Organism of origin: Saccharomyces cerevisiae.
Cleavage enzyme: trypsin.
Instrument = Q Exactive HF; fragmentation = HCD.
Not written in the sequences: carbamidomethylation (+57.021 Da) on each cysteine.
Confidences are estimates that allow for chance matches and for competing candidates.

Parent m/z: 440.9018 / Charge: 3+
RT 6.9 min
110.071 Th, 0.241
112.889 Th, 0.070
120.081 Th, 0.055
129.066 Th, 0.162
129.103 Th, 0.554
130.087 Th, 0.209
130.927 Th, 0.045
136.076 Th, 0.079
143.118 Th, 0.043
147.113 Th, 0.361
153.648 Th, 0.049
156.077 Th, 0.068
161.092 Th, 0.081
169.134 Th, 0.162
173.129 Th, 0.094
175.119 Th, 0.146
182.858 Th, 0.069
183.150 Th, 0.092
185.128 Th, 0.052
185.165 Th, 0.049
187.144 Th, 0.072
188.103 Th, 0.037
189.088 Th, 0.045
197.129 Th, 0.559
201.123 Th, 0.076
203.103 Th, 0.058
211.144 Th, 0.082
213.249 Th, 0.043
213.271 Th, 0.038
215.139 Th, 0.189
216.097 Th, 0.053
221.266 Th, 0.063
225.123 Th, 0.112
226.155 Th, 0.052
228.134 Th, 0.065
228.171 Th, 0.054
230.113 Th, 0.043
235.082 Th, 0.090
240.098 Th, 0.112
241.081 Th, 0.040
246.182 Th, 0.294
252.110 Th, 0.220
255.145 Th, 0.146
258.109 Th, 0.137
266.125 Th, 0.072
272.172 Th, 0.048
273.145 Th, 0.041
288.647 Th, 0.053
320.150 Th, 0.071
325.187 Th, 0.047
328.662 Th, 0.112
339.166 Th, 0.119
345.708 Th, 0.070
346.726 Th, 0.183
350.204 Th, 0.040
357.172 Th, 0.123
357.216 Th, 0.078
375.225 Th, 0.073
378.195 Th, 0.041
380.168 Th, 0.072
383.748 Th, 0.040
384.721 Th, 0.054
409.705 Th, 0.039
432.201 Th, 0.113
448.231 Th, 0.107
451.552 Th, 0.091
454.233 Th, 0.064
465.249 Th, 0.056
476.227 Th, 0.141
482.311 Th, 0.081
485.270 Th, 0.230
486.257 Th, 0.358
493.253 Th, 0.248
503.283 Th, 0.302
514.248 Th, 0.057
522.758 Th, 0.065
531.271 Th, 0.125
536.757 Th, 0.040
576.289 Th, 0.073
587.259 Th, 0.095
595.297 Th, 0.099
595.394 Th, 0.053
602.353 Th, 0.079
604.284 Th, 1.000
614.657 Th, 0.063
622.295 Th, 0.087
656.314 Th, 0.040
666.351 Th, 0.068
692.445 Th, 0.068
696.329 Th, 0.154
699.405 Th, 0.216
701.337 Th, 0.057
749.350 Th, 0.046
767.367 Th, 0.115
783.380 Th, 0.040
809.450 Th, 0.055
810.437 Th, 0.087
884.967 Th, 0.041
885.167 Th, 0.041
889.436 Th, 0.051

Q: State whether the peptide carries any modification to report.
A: No.

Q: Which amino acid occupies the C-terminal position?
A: Residue: lysine (K).

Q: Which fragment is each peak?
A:
- y1 +K, 147.113
- y2 +V, 246.182
- y3 +E, 375.225
- y4 +Q, 503.283
- y5 +V, 602.353
- y6 +P, 699.405
- y6++, 350.204
- b3 +EIN, 357.172
- b5 +HQ, 622.295
- b7++ +PV, 409.705
- y1-H2O, 129.103
- y1-NH3, 130.087
- y2-H2O, 228.171
- y3-H2O, 357.216
- y4-H2O, 485.270
- y4-NH3, 486.257
- y7-H2O, 809.450
- y7-NH3, 810.437
- y9-NH3++, 531.271
- b2-H2O, 225.123
- b3-H2O, 339.166
- b4-H2O, 476.227
- b5-H2O, 604.284
- b6-H2O, 701.337
- a2, 215.139
- internal-PV-CO, 169.134
- internal-PV, 197.129
- internal-IN, 228.134
- internal-QE-CO, 230.113
- internal-QE-H2O, 240.098
- internal-NH, 252.110
- internal-QE, 258.109
- internal-HQ, 266.125
- internal-QPV, 325.187
- internal-NHQ, 380.168
- internal-PVQE, 454.233
- internal-INHQ, 493.253
- imm. H, 110.071

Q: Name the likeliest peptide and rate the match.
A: EINHQPVQEVK
Confidence: 99%